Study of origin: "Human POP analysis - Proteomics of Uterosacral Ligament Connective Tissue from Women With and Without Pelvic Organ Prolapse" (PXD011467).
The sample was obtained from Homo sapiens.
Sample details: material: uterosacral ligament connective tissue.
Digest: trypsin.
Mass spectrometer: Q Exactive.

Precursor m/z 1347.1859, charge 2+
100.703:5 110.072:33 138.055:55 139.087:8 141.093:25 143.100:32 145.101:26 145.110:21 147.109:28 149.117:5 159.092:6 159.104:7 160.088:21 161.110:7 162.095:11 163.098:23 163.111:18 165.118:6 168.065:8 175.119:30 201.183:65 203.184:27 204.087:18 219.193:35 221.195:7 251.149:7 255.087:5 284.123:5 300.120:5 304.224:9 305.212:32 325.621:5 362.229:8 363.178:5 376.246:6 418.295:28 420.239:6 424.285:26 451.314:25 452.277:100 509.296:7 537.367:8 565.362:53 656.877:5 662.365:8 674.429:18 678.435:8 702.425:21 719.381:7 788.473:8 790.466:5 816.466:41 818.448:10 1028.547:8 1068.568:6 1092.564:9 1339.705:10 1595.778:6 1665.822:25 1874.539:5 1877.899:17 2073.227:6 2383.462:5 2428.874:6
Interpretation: (+304.21)-FLHNPDAAQGFVGC(+57.02)ALSSTIQR
Assignment confidence: probable
Calculated mass: 2692.3698 Da
Share of listed intensity explained: 39%
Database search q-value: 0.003
From protein: Methanethiol oxidase (SELENBP1, Q13228)
Protein positions: 255-276
Species: Homo sapiens
Observed mass: 2692.357 Da
Order taken from the database: P5-D6, A7-V12, G13-Q21
Assigned peaks: 110.072 immonium H | 175.119 y1 | 284.123 internal PDA | 305.212 tag ion | 424.285 a1 | 452.277 b1 | 537.367 a2 | 565.362 b2 | 674.429 a3 | 702.425 b3 | 788.473 a4 | 816.466 b4 | 1028.547 b6 | 1092.564 y10 | 1665.822 y16 | 1877.899 y18